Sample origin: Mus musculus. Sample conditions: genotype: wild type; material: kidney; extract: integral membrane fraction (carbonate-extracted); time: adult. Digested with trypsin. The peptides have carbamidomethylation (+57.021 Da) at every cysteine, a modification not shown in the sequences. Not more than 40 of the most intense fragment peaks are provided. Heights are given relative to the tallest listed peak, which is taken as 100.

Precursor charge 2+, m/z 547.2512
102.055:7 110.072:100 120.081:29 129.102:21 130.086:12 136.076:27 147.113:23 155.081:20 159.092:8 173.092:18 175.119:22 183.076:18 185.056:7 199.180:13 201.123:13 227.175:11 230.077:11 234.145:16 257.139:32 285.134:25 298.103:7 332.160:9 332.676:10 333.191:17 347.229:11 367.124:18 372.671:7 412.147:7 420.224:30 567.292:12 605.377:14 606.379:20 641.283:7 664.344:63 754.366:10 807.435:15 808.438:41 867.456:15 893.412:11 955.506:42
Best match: EADNPFSWK - 0.99
Mods: none; Chemical formula: C50H68N12O16; Theoretical neutral mass: 1092.4876 Da; Explained intensity: 38%; Bonds covered: 6 of 8; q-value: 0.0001; Protein match: Solute carrier family 12 member 7 (Slc12a7, Q9WVL3); Residues: 801-809; Neutral mass: 1092.488 Da
Annotated peaks:
| m/z | ion |
|---|---|
| 147.113 | y1 |
| 333.191 | y2 |
| 420.224 | y3 |
| 567.292 | y4 |
| 664.344 | y5 |
| 332.676 | y5^2 |
| 893.412 | y7 |
| 129.102 | y1-H2O |
| 130.086 | y1-NH3 |
| 183.076 | b2-H2O |
| 298.103 | b3-H2O |
| 412.147 | b4-H2O |
| 102.055 | a1 |
| 173.092 | a2 |
| 332.160 | internal PFS |
| 120.081 | immonium F |
| 159.092 | immonium W |